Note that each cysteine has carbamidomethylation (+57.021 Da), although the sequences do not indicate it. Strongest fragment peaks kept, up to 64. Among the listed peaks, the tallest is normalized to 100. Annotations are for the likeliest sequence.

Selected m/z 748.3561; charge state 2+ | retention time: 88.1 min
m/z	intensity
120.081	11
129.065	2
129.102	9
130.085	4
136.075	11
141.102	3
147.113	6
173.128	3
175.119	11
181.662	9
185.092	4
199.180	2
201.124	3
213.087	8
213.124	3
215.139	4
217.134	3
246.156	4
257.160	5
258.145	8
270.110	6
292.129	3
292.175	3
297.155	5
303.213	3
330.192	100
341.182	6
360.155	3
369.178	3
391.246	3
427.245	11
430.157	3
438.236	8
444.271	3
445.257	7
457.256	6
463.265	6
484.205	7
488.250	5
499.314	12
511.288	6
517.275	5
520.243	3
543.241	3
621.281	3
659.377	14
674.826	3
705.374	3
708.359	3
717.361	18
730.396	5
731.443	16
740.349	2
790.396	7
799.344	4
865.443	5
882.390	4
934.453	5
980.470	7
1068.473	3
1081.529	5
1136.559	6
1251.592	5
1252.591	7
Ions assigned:
120.081  imm. F
129.102  y1-H2O
130.085  y1-NH3
136.075  imm. Y
147.113  y1
217.134  a2
257.160  y2-H2O
258.145  y2-NH3
360.155  b3
438.236  y3
674.826  y12++
865.443  y7
980.470  y8
1136.559  y10
1251.592  y11
1252.591  y11 13C
Putative peptide: FPDGVDGEQIYQK
P(correct): 99%
Alternative assignments: -
Modified residues: none; Precursor mass error: -1.0 ppm; Matched intensity: 22%; Bond coverage: 7 of 12; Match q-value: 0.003; Protein's organism: Mycobacterium tuberculosis; Residues the ladder does not order: G4-V5, G7-I10, Y11-Q12

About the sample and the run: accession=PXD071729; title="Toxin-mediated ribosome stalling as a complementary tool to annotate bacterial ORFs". Species: Mycobacterium tuberculosis H37Rv. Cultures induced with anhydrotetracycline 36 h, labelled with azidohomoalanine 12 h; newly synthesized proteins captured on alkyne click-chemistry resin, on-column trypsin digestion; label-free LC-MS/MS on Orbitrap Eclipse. Proteins were subjected to digestion with trypsin. Data were collected on Orbitrap Eclipse.